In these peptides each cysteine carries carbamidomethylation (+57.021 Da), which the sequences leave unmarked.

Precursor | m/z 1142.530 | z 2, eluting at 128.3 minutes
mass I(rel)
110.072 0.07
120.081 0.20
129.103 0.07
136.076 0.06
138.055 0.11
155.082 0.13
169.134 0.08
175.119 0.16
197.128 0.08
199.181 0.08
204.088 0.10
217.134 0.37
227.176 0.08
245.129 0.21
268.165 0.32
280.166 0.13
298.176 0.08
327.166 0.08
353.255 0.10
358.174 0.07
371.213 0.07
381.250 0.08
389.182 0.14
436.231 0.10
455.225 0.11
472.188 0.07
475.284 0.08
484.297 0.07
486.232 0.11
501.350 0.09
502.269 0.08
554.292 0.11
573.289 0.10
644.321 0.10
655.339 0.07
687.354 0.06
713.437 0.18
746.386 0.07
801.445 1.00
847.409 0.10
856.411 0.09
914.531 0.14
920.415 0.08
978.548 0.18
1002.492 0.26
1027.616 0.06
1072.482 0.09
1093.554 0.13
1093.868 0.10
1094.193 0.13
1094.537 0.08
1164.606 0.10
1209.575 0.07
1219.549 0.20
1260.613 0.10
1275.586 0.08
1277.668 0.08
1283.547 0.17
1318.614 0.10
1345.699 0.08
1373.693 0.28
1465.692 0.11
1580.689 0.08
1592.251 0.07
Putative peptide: GPLLMQDFVYTDEMAHFNR (confidence 0.55) / GPLLMQDFVFTDEM[+15.9949]AHFNR (confidence 0.30)
More than one peptide fits the precursor and some of the fragments.
Assigned peaks (first sequence):
110.072: imm H
120.081: imm F
136.076: imm Y
155.082: b2
175.119: y1
268.165: b3
353.255: a4
381.250: b4
436.231: y3
573.289: y4
644.321: y5
1283.547: y10

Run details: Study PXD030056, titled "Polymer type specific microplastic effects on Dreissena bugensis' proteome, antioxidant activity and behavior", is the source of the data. Species of origin: Dreissena rostriformis bugensis. Sample conditions: material: digestive gland. Digest: trypsin. Run on Q Exactive HF-X.